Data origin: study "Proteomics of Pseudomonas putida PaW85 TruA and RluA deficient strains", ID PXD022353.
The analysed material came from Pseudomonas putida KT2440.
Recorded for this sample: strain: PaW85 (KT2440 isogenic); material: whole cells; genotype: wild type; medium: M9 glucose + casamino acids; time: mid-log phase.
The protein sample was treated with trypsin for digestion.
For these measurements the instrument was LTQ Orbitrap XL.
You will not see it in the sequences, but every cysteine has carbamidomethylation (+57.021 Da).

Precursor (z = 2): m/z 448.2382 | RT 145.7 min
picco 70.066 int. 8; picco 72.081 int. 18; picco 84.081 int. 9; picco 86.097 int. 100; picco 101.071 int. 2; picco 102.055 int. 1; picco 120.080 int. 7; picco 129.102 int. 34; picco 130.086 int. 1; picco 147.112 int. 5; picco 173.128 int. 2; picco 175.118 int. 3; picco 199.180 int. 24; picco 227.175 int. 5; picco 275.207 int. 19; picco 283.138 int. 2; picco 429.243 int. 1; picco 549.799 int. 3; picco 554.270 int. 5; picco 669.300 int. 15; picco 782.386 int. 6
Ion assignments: y1 (175.118); y4 (554.270); y5 (669.300); y6 (782.386); b2 (227.175); a2 (199.180); immonium L/I (86.097); immonium F (120.080)
Likeliest peptide: ILDFMTR, probability 0.70 or LLDFMTR, probability 0.25
The sequence fits with Ile and with Leu.